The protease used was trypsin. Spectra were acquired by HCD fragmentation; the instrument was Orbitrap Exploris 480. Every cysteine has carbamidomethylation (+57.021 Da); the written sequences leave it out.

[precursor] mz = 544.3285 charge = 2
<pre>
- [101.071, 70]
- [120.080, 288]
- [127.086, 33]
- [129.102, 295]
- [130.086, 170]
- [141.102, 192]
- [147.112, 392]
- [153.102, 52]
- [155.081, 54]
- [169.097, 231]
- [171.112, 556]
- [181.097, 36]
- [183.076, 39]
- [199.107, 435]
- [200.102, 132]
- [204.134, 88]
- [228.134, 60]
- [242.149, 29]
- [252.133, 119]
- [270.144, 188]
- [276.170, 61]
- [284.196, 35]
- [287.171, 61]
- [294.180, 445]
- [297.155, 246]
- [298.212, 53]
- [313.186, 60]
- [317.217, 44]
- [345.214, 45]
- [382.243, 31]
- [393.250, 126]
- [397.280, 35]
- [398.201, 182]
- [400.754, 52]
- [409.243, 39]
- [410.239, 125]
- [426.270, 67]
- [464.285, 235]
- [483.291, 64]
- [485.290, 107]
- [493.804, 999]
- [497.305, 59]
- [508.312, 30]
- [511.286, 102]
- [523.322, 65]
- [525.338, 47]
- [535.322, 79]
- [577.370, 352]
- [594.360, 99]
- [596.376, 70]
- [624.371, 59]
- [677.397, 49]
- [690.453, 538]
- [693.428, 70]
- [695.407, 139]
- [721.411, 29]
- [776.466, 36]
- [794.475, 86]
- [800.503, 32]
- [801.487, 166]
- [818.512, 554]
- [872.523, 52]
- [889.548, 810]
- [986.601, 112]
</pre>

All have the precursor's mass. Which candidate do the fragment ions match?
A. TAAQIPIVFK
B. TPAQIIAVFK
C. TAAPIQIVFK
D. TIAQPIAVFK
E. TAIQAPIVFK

Option B: TPAQIIAVFK.

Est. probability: 99%
Interpreted peaks:
- immonium Q, 101.071
- immonium F, 120.080
- y1-H2O, 129.102
- y1-NH3, 130.086
- PA-CO internal, 141.102
- y1, 147.112
- PA internal, 169.097
- a2, 171.112
- b2-H2O, 181.097
- b2, 199.107
- AQ internal, 200.102
- a3, 242.149
- b3-H2O, 252.133
- b3, 270.144
- y2-H2O, 276.170
- IAV internal, 284.196
- y2, 294.180
- PAQ internal, 297.155
- IIA internal, 298.212
- AQI internal, 313.186
- y3, 393.250
- IIAV internal, 397.280
- b4, 398.201
- PAQI internal, 410.239
- AQII internal, 426.270
- y4, 464.285
- a5, 483.291
- y9-NH3++, 485.290
- y9++, 493.804
- b5, 511.286
- PAQII internal, 523.322
- precursor-H2O++, 535.322
- y5, 577.370
- PAQIIA internal, 594.360
- a6, 596.376
- b6, 624.371
- b7-H2O, 677.397
- y6, 690.453
- b7, 695.407
- b8-H2O, 776.466
- b8, 794.475
- y7-NH3, 801.487
- y7, 818.512
- y8-NH3, 872.523
- y8, 889.548
- y9, 986.601